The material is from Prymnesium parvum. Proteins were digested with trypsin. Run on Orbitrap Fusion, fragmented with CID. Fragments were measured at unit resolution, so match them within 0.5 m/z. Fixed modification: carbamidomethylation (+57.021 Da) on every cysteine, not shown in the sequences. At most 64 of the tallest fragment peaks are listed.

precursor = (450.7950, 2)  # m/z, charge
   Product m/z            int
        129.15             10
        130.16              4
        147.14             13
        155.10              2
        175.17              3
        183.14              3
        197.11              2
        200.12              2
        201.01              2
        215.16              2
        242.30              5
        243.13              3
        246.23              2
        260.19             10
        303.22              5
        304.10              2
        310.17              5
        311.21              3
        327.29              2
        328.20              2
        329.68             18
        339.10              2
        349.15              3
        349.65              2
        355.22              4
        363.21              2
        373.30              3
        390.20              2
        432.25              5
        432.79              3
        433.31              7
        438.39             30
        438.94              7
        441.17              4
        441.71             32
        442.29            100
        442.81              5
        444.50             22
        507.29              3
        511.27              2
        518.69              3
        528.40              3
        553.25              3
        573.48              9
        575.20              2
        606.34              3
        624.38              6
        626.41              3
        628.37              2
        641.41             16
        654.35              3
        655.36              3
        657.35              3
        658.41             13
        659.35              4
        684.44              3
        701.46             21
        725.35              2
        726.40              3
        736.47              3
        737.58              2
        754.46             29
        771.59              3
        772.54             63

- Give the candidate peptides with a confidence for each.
  KAQSLLLK, probability 0.99

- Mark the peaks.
  y1-H2O+ at 129.15, y1+ at 147.14, b2-NH3+ at 183.14, b2+ at 200.12, y2+ at 260.19, b3-H2O+ at 310.17, b3+ at 328.20, y3+ at 373.30, precursor-H2O++ at 442.29, b5-NH3+ at 511.27, b5+ at 528.40, y5+ at 573.48, b6-NH3+ at 624.38, b6+ at 641.41, y6-NH3+ at 684.44, y6+ at 701.46, b7-H2O+ at 736.47, b7+ at 754.46, y7+ at 772.54

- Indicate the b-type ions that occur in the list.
  b2, b3, b5, b6 and b7.

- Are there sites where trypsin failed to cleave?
  Yes; the enzyme missed 1, after K1.